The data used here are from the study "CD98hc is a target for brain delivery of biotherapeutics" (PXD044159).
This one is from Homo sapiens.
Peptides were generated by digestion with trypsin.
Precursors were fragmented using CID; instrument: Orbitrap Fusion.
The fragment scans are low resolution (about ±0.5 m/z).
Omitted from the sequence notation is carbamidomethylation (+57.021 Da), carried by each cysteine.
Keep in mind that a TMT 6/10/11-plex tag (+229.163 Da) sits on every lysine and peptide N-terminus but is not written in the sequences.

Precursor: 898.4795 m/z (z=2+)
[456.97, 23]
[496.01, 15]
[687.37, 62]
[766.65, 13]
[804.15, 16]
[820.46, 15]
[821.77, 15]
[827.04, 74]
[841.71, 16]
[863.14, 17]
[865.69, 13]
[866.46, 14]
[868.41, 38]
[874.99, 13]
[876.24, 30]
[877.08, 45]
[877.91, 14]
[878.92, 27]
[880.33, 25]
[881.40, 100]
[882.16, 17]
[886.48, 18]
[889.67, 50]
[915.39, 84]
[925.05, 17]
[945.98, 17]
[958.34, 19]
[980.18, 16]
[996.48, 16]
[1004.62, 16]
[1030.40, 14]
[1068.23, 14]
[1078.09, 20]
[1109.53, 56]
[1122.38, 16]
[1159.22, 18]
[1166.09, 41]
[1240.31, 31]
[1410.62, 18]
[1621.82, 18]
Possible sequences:
#1 RWDLDLTYVTER - 0.90
PTMs: only the fixed ones | Error: -1.3 ppm | Matched intensity: 37% | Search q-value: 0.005 | Measured neutral mass: 1794.944 Da | Order taken from the database: W2-D3, L6-E11
Fragment annotation:
ion	m/z
b3	687.37
y7	881.40
precursor-H2O 2+	889.67
b5	915.39
y8	996.48
y9	1109.53
y11	1410.62
b11	1621.82